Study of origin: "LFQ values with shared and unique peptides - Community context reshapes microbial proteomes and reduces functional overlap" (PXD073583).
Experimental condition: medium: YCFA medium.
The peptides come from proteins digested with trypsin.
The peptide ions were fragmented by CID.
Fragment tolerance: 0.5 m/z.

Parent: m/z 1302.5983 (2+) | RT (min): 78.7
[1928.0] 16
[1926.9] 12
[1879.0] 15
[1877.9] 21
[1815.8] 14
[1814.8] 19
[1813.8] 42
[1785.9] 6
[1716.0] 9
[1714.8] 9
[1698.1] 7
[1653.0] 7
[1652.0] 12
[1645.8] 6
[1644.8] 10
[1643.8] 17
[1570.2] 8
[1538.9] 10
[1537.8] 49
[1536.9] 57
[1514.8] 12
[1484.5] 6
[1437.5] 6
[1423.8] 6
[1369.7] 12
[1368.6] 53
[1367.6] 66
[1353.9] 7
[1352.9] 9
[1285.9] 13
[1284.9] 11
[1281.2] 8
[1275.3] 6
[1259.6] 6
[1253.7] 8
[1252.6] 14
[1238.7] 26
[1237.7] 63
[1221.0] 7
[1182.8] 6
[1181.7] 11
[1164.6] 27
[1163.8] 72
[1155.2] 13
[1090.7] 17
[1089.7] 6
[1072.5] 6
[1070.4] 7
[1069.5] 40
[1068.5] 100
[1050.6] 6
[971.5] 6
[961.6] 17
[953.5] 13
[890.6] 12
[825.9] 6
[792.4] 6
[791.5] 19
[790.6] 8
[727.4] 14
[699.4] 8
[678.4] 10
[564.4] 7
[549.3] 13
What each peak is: 549.3: y5, 678.4: y6, 791.5: y7, 890.6: y8, 961.6: y9, 1090.7: y10, 1237.7: y11, 1352.9: y12, 1423.8: y13, 1536.9: y14, 1652.0: y15, 1877.9: y17, 1163.8: y20^2, 564.4: b4, 727.4: b5, 953.5: b7, 1068.5: b8, 1181.7: b9, 1252.6: b10, 1367.6: b11, 1514.8: b12, 1643.8: b13, 1714.8: b14, 1813.8: b15, 1926.9: b16, 1050.6: b8-H2O, 1164.6: b9-NH3, 699.4: a5, 1785.9: a15, 792.4: y7 13C, 1069.5: b8 13C, 1182.8: b9 13C, 1238.7: y11 13C, 1253.7: b10 13C, 1353.9: y12 13C, 1368.6: b11 13C, 1537.8: y14 13C, 1644.8: b13 13C, 1653.0: y15 13C, 1716.0: b14 13C, 1814.8: b15 13C, 1879.0: y17 13C, 1928.0: b16 13C
Shortlist:
* YDREYPEDLADFEAVLESDLSK, 99%
Modifications: none
Molecular formula: C115H170N26O43
Cleavages seen: 14 of 21
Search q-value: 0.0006
Taxon: Butyrivibrio fibrisolvens
Precursor neutral mass: 2603.182 Da